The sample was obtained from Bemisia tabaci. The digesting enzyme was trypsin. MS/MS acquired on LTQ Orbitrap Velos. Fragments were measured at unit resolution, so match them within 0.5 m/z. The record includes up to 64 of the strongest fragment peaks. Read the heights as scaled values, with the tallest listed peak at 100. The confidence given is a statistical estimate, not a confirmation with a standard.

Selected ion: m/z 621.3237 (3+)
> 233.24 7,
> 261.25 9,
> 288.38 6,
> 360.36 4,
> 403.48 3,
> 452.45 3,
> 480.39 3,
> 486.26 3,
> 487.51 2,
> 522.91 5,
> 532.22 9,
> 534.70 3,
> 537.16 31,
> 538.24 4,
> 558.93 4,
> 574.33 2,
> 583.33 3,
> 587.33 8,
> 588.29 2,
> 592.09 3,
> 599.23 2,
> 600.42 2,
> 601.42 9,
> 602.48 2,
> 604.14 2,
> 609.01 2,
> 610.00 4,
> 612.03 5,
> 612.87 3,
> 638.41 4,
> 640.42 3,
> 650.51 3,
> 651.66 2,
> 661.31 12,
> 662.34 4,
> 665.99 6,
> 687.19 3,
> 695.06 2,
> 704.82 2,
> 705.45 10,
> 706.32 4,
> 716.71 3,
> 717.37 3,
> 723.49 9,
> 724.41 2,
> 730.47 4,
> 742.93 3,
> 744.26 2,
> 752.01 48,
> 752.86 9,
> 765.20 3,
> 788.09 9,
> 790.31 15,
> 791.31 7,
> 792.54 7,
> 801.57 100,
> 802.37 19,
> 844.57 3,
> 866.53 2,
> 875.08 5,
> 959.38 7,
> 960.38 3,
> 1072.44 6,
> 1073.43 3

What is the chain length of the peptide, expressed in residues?
Residues: 16.

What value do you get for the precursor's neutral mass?
1860.949 Da = 3 × (m/z − 1.00728).

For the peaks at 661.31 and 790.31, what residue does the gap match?
The two peaks differ by 129.00; this matches glutamate (E), residue mass 129.04.

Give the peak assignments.
- b2, 261.25
- b3, 360.36
- b9++, 480.39
- y4, 532.22
- b10++, 537.16
- y9++, 574.33
- b6, 587.33
- b6 isotope, 588.29
- b11++, 601.42
- y10++, 638.41
- y5, 661.31
- y5 isotope, 662.34
- b12++, 665.99
- y11++, 695.06
- y12++, 723.49
- b13++, 730.47
- y13++, 752.01
- b14++, 788.09
- y6, 790.31
- y6 isotope, 791.31
- y14++, 801.57
- b15++, 844.57
- y15++, 875.08
- b9, 959.38
- b9 isotope, 960.38
- b10, 1072.44
- b10 isotope, 1073.43

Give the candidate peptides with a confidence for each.
1) LFVGGIKDEIEEEDLR: 0.99